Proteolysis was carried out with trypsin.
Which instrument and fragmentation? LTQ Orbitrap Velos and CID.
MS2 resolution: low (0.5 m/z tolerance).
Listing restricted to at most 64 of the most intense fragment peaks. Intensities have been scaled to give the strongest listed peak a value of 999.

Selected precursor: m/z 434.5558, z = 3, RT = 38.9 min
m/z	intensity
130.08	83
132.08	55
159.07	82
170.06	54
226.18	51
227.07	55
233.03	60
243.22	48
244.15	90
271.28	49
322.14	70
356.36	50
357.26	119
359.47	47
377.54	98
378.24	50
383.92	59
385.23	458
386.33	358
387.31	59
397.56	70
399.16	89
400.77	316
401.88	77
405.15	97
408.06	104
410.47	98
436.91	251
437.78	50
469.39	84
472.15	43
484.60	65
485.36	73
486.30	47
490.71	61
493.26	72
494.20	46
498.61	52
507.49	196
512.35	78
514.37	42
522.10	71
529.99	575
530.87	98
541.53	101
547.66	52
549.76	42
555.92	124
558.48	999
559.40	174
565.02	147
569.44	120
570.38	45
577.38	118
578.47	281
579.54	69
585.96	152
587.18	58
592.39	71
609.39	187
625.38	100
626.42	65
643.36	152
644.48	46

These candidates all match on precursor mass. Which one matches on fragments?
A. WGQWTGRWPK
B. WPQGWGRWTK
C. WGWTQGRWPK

C

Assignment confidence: near certain
Fragment assignments: 643.36 -> y5, 558.48 -> y9++, 578.47 -> b9++, 130.08 -> y1-NH3, 244.15 -> y2 or b2, 436.91 -> y7++ or b7++, 529.99 -> y8++ or b8++, 569.44 -> b9-H2O++ or y4-NH3, 159.07 -> W immonium, 644.48 -> y5 isotope